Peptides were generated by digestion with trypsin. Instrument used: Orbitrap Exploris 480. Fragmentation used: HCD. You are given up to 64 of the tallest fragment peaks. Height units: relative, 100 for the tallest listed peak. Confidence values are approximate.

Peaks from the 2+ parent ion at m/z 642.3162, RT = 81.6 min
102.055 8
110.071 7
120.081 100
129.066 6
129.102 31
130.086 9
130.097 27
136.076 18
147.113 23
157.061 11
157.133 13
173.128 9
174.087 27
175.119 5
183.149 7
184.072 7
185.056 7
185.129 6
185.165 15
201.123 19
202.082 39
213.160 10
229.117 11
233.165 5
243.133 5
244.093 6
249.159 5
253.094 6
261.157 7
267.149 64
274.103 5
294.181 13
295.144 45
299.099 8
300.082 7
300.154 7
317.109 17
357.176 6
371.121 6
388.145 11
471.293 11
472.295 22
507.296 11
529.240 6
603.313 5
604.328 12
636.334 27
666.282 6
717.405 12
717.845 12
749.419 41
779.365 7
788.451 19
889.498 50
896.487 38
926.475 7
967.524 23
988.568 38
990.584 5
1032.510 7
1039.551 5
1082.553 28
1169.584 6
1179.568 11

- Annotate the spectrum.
  147.11 (y(1)+); 294.18 (y(2)+); 507.30 (y(4)+); 636.33 (y(5)+); 749.42 (y(6)+); 896.49 (y(7)+); 967.52 (y(8)+); 1082.55 (y(9)+); 1169.58 (y(10)+); 202.08 (b(2)+); 317.11 (b(3)+); 388.15 (b(4)+); 129.10 (y(1)-H2O+); 130.09 (y(1)-NH3+); 184.07 (b(2)-H2O+); 185.06 (b(2)-NH3+); 299.10 (b(3)-H2O+); 300.08 (b(3)-NH3+); 371.12 (b(4)-NH3+); 174.09 (a(2)+); 233.17 (int. FI-CO); 243.13 (int. IE); 244.09 (int. EN); 261.16 (int. FI); 274.10 (int. SDA); 357.18 (int. IEN); 102.06 (E immonium); 120.08 (F immonium)

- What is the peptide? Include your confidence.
  NSDAFIENVFK (very high, 99%)

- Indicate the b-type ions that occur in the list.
  b2, b3 and b4.

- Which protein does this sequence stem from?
  DUF4270 domain-containing protein (DWZ32_19230, A0AB37M7U6, Bacteroides intestinalis), residues 224 to 234 (shared; other genes: 4).

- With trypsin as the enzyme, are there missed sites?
  None were missed.